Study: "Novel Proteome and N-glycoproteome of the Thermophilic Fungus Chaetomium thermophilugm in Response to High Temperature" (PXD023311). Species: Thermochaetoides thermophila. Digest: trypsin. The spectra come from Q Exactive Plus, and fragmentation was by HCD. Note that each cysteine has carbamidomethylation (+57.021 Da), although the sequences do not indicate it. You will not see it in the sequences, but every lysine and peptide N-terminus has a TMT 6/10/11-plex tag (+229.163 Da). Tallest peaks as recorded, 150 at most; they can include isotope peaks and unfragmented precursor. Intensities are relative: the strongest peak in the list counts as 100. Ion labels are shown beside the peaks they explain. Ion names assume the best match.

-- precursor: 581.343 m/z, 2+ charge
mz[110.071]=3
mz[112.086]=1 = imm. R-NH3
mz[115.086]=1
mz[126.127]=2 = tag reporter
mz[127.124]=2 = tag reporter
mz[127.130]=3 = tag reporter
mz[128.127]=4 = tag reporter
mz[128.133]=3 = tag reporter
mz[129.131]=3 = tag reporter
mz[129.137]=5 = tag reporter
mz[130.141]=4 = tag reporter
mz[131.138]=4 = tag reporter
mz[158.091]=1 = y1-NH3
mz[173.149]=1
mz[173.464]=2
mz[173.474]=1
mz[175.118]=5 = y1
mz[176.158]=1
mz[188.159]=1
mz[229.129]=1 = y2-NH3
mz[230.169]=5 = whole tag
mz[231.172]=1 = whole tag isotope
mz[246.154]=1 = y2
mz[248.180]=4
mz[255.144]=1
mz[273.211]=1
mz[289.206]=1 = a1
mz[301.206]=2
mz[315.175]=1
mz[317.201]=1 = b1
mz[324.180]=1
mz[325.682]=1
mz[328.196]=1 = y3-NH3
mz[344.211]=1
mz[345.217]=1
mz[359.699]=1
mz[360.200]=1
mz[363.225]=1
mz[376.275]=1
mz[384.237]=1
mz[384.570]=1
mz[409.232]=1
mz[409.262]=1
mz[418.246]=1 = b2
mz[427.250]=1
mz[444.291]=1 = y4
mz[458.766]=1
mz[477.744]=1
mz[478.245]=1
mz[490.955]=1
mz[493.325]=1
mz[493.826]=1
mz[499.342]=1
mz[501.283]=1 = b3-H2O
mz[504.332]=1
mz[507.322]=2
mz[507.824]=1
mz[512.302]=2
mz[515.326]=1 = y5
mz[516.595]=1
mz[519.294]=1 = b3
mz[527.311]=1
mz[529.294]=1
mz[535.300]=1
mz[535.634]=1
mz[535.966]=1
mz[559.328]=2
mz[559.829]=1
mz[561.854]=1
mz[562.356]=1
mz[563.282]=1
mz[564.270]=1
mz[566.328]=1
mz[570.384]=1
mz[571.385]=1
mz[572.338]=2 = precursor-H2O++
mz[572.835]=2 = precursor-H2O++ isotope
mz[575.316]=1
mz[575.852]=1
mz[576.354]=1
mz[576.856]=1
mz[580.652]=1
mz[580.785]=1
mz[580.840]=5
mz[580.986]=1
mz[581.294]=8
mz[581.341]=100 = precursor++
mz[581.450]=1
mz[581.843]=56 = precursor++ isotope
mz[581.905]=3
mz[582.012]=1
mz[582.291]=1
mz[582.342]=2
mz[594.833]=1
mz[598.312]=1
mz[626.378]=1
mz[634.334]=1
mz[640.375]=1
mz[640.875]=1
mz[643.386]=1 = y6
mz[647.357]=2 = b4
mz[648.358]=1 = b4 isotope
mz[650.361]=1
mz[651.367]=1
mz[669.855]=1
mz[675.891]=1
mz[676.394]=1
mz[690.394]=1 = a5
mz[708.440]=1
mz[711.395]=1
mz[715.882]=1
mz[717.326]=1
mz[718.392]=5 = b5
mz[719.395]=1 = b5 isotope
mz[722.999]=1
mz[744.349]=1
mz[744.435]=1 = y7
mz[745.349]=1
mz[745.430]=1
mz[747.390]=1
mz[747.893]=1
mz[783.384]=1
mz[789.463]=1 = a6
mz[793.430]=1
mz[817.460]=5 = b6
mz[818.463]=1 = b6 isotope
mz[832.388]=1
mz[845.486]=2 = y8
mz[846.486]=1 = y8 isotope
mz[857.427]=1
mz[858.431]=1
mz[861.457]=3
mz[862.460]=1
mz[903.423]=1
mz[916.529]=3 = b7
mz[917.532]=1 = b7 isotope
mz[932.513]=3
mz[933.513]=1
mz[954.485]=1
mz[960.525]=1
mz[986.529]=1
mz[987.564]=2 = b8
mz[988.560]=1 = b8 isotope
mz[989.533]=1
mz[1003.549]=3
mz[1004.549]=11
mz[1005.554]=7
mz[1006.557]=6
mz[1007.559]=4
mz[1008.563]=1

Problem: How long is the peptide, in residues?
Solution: Peptide length = 9 residues.

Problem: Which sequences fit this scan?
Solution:
* STTQAVVAR: confident, 99%

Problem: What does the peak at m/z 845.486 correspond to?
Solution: The annotation at m/z 845.486 is y8, which stands for the last 8 residues (TTQAVVAR), charge 1+.

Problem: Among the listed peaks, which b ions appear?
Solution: b1, b2, b3, b4, b5, b6, b7 and b8.

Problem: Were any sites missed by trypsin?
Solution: Zero missed sites.

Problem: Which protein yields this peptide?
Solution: Cytochrome c oxidase subunit 8, mitochondrial (CTHT_0001920, G0RZ71, Chaetomium thermophilum), residues 10 to 18.